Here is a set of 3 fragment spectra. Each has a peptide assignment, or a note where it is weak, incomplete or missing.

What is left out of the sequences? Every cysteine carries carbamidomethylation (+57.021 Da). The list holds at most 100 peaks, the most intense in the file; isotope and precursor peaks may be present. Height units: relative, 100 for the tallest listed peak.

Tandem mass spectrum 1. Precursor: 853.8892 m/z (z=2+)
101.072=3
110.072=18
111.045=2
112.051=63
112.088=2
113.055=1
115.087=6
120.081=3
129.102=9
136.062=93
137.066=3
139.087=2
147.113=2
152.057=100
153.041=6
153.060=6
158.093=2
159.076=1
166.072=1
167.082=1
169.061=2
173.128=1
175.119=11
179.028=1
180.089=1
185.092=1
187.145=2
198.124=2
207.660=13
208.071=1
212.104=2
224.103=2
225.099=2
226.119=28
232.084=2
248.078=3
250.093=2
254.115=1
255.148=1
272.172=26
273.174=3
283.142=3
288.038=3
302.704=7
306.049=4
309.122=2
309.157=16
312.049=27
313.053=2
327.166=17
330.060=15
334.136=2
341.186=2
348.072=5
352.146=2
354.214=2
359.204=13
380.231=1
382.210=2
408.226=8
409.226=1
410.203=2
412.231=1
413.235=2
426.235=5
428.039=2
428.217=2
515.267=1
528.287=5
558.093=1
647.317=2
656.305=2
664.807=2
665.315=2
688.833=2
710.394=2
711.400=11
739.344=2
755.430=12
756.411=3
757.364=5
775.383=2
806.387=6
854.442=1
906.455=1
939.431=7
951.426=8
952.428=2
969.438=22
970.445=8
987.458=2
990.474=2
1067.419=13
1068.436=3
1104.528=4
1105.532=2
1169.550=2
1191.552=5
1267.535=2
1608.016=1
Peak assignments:
175.119 y1
359.204 y3
1067.419 y9
1267.535 y11
158.093 y1-NH3
428.217 y4-H3PO4
515.267 y5-H3PO4
757.364 y7-H3PO4
969.438 y9-H3PO4
1169.550 y11-H3PO4
187.145 a2
101.072 imm. Q
112.088 imm. R-NH3
970.445 y9-H3PO4 M+1
Candidate peptides:
  ITPQTVPDQNSS[+79.9663]PSR: tentative
  ITPQT[+79.9663]VPDQNSSPSR: speculative
  ITPQTVPDQNS[+79.9663]SPSR: speculative
Localization is not certain.

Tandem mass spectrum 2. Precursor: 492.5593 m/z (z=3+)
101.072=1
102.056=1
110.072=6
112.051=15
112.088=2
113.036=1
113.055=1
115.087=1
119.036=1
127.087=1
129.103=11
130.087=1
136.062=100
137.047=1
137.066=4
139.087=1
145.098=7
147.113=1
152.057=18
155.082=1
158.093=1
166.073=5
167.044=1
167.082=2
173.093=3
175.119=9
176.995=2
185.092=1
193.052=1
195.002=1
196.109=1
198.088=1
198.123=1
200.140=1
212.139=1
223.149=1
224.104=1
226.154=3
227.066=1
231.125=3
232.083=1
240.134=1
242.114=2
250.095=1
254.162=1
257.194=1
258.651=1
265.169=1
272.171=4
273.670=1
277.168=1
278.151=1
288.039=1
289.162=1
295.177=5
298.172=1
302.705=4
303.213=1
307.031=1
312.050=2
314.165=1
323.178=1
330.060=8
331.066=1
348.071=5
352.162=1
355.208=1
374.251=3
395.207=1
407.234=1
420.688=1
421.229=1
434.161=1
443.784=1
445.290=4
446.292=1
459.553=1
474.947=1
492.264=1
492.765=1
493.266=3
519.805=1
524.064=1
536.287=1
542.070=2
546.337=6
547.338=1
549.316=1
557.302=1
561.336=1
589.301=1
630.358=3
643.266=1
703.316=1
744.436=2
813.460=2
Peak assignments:
175.119 y1
303.213 y2
374.251 y3
445.290 y4
223.149 y4(2+)
546.337 y5
273.670 y5(2+)
744.436 y7
173.093 b2
158.093 y1-NH3
630.358 y6-NH3
813.460 y8-H3PO4
407.234 y8-H3PO4(2+)
519.805 y10-H3PO4(2+)
155.082 b2-H2O
242.114 b3-H3PO4
145.098 a2
112.088 imm. R-NH3
446.292 y4 M+1
547.338 y5 M+1
Candidate peptides:
  TAS[+79.9663]PKS[+79.9663]PTTAAKR: good
Residues the ladder does not order: T1-A2, S3-S6, P7-T8

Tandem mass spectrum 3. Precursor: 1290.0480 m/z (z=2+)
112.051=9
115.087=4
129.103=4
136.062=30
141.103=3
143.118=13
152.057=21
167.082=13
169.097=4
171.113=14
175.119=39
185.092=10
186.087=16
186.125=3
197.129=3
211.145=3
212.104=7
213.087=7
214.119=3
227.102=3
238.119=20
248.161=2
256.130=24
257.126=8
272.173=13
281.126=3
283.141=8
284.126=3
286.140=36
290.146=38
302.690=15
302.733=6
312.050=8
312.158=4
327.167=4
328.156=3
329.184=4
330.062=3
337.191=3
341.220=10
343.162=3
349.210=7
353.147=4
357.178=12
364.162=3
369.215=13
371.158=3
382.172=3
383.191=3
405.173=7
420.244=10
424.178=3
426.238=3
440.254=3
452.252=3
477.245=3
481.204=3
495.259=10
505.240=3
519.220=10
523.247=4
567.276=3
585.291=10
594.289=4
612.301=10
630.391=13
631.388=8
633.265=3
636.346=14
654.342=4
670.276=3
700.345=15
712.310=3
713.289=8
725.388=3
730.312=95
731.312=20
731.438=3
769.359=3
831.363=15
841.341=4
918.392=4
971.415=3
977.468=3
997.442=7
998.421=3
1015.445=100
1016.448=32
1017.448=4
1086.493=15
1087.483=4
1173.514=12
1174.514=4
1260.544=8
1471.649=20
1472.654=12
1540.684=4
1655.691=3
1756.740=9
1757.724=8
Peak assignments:
175.119 y1
290.146 y2
405.173 y3
519.220 y4
633.265 y5
730.312 y6
831.363 y7
918.392 y8
1015.445 y9
1086.493 y10
1173.514 y11
1260.544 y12
1471.649 y14
171.113 b2
286.140 b3
357.178 b4
612.301 b7
725.388 b8
712.310 y6-H2O
713.289 y6-NH3
997.442 y9-H2O
998.421 y9-NH3
1540.684 y15-H3PO4
1655.691 y16-H3PO4
1756.740 y17-H3PO4
523.247 b6-H2O
594.289 b7-H2O
143.118 a2
329.184 a4
141.103 AP-CO internal
167.082 PS-H2O internal
169.097 AP internal
185.092 PS internal
212.104 PN internal
238.119 APS-H2O internal
256.130 APS internal
284.126 DAP internal
327.167 APSA internal
343.162 SSAP internal
369.215 PSAI internal
371.158 DAPS internal
383.191 PSTP internal
585.291 PSAITD internal
731.312 y6 M+1
1016.448 y9 M+1
1017.448 y9 M+2
1174.514 y11 M+1
1472.654 y14 M+1
Candidate peptides:
  GLDAPSAITDS[+79.9663]PNSSAPSTPNNDDR: good
Residues the ladder does not order: G1-L2, P5-A7, T9-S11, P12-N13

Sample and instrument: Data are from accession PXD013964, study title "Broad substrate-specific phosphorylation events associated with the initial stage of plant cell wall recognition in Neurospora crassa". Sample species: Neurospora crassa. Recorded for this sample: strain: FGSC 2489; genotype: wild type; medium: Vogel's salts, pre-grown on 2% sucrose; treatment: D-galacturonic acid + L-rhamnose; dose: 1 mM each; time: 2 minute; extract: IMAC phosphopeptide enrichment. Digestion protease: trypsin. Run on Q Exactive.